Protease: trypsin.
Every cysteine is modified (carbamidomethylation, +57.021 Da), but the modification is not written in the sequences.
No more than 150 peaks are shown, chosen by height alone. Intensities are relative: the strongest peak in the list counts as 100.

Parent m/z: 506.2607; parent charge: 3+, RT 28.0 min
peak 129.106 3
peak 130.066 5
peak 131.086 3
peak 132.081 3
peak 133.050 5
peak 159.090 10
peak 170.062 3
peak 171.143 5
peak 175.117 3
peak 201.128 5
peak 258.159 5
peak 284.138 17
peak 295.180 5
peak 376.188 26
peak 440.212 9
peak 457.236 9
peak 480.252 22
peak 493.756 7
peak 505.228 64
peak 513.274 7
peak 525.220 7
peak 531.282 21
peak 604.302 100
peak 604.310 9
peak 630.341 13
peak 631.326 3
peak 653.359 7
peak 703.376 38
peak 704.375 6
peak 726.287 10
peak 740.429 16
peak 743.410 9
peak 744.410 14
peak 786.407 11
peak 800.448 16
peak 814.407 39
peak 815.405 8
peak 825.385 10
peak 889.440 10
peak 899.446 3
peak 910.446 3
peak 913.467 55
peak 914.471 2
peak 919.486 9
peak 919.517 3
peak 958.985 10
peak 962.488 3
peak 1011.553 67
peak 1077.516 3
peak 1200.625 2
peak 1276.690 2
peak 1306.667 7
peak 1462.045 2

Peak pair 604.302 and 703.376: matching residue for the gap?
The two peaks differ by 99.074; this matches valine (V), residue mass 99.068.

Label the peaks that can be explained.
imm. W (159.090); y1 (175.117); internal PW (284.138); y3 (376.188); b8^2 (457.236); y8^2 (493.756); b5-H2O (513.274); b5 (531.282); y5 (604.302); y6 (703.376); y6+i (704.375); a7 (786.407); b7 (814.407); b7+i (815.405); y7 (889.440); b8 (913.467); b8+i (914.471)

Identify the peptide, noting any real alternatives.
TKTEAPWVVESNR
Probability: 99%